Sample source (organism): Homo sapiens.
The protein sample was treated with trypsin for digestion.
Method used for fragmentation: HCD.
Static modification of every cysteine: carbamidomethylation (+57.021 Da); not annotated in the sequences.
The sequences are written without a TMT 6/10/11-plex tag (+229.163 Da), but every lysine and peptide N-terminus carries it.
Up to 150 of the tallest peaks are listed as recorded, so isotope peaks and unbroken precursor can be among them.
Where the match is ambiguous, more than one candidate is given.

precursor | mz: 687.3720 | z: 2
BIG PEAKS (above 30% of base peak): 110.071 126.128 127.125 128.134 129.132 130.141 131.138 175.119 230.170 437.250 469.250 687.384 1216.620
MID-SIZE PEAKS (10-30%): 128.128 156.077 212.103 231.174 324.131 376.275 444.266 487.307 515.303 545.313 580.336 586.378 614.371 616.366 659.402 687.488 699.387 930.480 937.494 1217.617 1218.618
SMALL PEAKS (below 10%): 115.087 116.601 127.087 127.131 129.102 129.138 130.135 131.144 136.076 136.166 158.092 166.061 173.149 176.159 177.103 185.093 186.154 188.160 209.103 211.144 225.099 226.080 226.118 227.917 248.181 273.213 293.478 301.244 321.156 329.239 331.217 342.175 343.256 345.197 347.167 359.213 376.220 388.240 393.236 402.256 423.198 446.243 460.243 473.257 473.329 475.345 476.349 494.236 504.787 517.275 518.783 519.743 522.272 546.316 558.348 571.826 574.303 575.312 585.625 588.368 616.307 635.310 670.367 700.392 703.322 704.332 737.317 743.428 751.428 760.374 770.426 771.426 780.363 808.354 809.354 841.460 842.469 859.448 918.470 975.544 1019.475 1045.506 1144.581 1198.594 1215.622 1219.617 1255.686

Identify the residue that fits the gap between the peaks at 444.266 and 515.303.
For a gap of 71.037, the match is alanine (A), with residue mass 71.037.

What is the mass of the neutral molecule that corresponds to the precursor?
(m/z − 1.00728) × 2 = 1372.729 Da.

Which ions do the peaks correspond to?
110.071: Imm-H, 126.128: tag reporter, 127.125: tag reporter, 127.131: tag reporter, 128.128: tag reporter, 128.134: tag reporter, 129.132: tag reporter, 129.138: tag reporter, 130.135: tag reporter, 130.141: tag reporter, 131.138: tag reporter, 131.144: tag reporter, 136.076: Imm-Y, 158.092: y1-NH3, 175.119: y1, 230.170: whole tag, 231.174: whole tag M+1, 301.244: a1, 321.156: y2-NH3, 324.131: internal-HAD, 329.239: b1, 376.220: b5++, 423.198: internal-DAVH, 437.250: y3, 444.266: b2, 460.243: b7-H2O++, 469.250: b7++, 487.307: a3, 515.303: b3, 518.783: b8++, 586.378: a4, 614.371: b4, 751.428: b5, 760.374: y6, 859.448: y7, 930.480: y8, 937.494: b7, 1045.506: y9

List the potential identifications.
VDAVHADVYR
Match probability: 0.99

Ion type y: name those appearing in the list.
y1, y3, y6, y7, y8 and y9.

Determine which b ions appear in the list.
b1, b2, b3, b4, b5, b7 and b8.

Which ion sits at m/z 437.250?
The ion observed at m/z 437.250 is y3. It represents the last 3 residues (VYR), charge 1+.